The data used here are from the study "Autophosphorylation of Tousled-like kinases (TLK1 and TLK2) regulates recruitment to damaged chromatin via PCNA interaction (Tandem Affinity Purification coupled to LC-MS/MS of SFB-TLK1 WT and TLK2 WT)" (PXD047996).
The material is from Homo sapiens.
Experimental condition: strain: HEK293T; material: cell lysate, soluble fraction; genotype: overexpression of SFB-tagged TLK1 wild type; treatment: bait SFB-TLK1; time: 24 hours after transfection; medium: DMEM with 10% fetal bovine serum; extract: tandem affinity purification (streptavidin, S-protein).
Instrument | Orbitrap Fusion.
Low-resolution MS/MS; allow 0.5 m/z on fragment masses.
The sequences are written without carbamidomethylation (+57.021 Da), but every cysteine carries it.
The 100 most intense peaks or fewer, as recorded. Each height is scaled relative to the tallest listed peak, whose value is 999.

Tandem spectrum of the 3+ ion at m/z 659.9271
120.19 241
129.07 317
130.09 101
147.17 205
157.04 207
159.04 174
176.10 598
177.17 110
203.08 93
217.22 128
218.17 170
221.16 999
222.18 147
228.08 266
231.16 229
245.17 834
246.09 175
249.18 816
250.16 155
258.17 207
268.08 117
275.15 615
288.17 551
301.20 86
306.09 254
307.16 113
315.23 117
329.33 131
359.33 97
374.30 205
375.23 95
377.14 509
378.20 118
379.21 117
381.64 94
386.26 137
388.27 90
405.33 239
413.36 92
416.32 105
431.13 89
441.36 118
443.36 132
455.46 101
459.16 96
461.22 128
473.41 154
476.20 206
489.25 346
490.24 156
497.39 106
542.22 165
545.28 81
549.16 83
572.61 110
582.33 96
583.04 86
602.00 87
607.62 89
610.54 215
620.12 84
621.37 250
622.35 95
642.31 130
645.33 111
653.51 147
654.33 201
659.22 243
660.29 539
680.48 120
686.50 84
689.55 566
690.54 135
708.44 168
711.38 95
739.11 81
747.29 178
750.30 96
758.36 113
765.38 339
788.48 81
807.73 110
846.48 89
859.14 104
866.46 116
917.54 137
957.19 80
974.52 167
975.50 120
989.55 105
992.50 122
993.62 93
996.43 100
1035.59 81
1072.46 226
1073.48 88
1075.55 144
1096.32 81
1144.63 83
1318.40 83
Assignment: FTGVASGS[+79.9663]TGS[+79.9663]TGSCSVGAK
Assignment confidence: less likely
Competing matches: FTGVASGS[+79.9663]T[+79.9663]GSTGSCSVGAK (less likely); FTGVASGST[+79.9663]GS[+79.9663]TGSCSVGAK (less likely); FTGVASGSTGS[+79.9663]T[+79.9663]GSCSVGAK (less likely)
Precursor neutral mass: 1976.759 Da
Ions assigned under the best match: y1+ = 147.17; y2+ = 218.17; y3+ = 275.15; y4+ = 374.30; y5+ = 461.22; y6+ = 621.37; y8+ = 765.38; y9+ = 866.46; b2+ = 249.18; b3+ = 306.09; b4+ = 405.33; b5+ = 476.20; b10++ = 473.41; y1-H2O+ = 129.07; y3-NH3+ = 258.17; y11-H3PO4+ = 992.50; b3-H2O+ = 288.17; b6-H2O+ = 545.28; a2+ = 221.16; b2-H2O+ or y5++ = 231.16; y7+ or y14++ = 708.44; y6+ 13C = 622.35; y11-H3PO4+ 13C = 993.62